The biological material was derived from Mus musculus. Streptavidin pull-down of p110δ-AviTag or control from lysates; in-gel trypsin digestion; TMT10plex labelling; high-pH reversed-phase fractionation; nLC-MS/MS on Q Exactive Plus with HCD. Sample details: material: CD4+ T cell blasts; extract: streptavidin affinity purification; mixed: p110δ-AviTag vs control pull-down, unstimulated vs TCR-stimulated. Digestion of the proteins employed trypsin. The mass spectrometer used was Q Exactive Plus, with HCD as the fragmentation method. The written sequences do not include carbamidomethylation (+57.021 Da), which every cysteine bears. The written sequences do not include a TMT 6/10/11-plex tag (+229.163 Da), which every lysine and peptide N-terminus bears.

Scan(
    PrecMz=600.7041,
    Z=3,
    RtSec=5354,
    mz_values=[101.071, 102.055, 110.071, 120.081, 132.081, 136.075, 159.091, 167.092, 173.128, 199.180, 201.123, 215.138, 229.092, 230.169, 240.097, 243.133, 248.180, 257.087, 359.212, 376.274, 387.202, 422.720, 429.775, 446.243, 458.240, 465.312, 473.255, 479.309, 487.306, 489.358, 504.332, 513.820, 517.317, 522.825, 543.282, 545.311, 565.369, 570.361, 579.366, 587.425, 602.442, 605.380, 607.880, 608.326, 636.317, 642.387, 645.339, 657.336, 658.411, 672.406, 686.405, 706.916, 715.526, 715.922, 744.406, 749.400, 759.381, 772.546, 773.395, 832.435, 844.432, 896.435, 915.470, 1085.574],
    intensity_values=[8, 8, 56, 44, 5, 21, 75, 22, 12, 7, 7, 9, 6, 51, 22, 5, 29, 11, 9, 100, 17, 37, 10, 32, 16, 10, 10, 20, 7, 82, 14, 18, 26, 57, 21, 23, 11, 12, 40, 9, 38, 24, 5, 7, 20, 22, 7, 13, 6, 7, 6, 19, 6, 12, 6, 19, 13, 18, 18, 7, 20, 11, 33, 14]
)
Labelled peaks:
101.071  Q immonium
110.071  H immonium
120.081  F immonium
159.091  W immonium
230.169  whole tag
376.274  y1+
458.240  b5++
489.358  y2+
602.442  y3+
715.526  y4+
772.546  y5+
915.470  b5+
1085.574  b7+
Top hit: WQFHSIGLILK
Estimated probability: 0.90
Runners-up: none
Modifications: only the fixed ones; Theoretical neutral mass: 1799.0864 Da; Cleavages seen: 6 of 10; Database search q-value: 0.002; From protein: Ral GTPase-activating protein subunit alpha-1 (Ralgapa1, Q6GYP7); Residues: 103-113; Taxon: Mus musculus; Residues whose order the peaks leave open: W1-S5